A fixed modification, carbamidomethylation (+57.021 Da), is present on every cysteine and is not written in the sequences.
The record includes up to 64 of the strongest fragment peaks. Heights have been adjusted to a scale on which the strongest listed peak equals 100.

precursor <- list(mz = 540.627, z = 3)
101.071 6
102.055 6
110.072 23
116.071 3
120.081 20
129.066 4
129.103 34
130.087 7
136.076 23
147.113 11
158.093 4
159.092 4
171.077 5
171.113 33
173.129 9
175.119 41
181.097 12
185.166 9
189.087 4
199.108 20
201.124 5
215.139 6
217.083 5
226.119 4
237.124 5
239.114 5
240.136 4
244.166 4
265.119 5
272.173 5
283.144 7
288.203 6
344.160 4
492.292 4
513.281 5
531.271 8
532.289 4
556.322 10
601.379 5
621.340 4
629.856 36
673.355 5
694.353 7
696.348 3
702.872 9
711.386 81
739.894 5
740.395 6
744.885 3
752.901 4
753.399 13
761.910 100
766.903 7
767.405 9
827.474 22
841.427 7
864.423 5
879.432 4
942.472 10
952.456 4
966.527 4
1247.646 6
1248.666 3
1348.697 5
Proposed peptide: PTYFQRPENALKR [99%]
Formula: C73H114N22O20
Calculated monoisotopic mass: 1618.8580 Da
Matched intensity: 63%
Backbone bonds with an ion: 8 of 12
Source protein: Eukaryotic translation initiation factor 3 subunit A (DPMN_164992, A0A9D4EW33)
Precursor neutral mass: 1618.859 Da
Assigned peaks: 101.071 [imm Q]; 102.055 [imm E]; 120.081 [imm F]; 136.076 [imm Y]; 158.093 [y1-NH3]; 171.113 [a2]; 175.119 [y1]; 181.097 [b2-H2O]; 199.108 [b2]; 237.124 [int. TY-CO]; 265.119 [int. TY]; 344.160 [b3-H2O]; 492.292 [y8++]; 556.322 [y9++]; 601.379 [y5]; 621.340 [y10-NH3++]; 629.856 [y10++]; 702.872 [y11-NH3++]; 711.386 [y11++]; 752.901 [y12-H2O++]; 753.399 [y12-NH3++]; 761.910 [y12++]; 827.474 [y7]

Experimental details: The material is from Dreissena rostriformis bugensis. Sample details: material: digestive gland. Proteolysis was carried out with trypsin. Recorded on Q Exactive HF-X.